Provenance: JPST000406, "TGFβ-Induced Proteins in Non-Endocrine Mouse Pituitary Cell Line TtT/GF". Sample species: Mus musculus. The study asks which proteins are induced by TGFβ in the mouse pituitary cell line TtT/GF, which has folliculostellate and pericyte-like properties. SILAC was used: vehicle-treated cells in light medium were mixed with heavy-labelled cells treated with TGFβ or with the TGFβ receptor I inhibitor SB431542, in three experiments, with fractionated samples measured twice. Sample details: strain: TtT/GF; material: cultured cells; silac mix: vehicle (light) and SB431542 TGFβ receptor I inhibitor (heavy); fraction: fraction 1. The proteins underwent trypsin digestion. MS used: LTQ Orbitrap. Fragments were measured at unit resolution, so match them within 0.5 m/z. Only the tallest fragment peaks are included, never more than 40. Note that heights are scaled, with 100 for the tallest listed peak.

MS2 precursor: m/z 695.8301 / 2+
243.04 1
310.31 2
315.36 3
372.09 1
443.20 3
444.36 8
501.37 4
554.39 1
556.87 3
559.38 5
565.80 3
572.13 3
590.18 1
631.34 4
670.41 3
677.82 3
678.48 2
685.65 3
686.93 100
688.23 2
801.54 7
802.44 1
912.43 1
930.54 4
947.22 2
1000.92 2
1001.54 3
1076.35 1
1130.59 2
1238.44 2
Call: EMEAELEDER(+6)K(+6)
Probability: 99%
Calculated mass: 1389.6485 Da; Precursor mass error: -2.0 ppm; Share of listed intensity explained: 87%; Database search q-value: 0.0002; Species: Mus musculus
What each peak is: y2+ = 315.36, y3+ = 444.36, y4+ = 559.38, y6+ = 801.54, y7+ = 930.54, y8+ = 1001.54, y8++ = 501.37, y9++ = 565.80, y10++ = 631.34, b5+ = 590.18, b9+ = 1076.35, y5-H2O+ = 670.41, y9-H2O++ = 556.87, b4-H2O+ = 443.20, b5-H2O+ = 572.13, prec-H2O++ = 686.93, y6+ M+1 = 802.44